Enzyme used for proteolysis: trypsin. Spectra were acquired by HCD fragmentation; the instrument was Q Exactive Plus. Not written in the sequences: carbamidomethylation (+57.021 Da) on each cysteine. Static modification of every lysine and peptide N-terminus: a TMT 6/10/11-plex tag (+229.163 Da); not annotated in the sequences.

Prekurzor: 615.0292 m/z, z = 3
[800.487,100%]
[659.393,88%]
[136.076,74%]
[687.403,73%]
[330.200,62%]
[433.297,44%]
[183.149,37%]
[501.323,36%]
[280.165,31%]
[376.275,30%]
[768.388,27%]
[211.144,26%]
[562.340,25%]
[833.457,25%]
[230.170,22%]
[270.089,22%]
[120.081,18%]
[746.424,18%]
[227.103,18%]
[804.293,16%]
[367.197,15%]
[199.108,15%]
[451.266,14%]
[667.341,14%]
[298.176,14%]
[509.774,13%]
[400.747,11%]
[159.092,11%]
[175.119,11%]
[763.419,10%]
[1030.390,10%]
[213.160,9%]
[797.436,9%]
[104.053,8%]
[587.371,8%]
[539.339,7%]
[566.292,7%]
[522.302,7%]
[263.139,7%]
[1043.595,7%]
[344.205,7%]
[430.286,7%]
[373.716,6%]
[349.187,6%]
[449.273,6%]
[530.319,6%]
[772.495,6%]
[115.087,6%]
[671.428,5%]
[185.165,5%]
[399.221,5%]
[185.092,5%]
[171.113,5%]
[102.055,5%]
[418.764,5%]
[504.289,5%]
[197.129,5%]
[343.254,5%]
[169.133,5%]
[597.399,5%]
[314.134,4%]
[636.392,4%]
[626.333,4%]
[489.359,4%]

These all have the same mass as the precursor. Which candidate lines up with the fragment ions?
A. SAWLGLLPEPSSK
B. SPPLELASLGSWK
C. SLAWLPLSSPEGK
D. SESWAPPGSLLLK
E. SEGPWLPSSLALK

The answer is SLAWLPLSSPEGK, option C.

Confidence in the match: 0.99
Identified fragments:
102.055 → immonium E
159.092 → immonium W
183.149 → internal LP-28
185.092 → internal SP
199.108 → internal PE-28
211.144 → internal LP
227.103 → internal PE
230.170 → tag ion
280.165 → internal PLS-18
298.176 → internal PLS
314.134 → internal SPE
330.200 → y4^2+
373.716 → y5^2+
376.275 → y1
430.286 → b2
433.297 → y2
501.323 → b3
522.302 → y8^2+
562.340 → y3
659.393 → y4
687.403 → b4
746.424 → y5
772.495 → a5
800.487 → b5
833.457 → y6
1043.595 → y8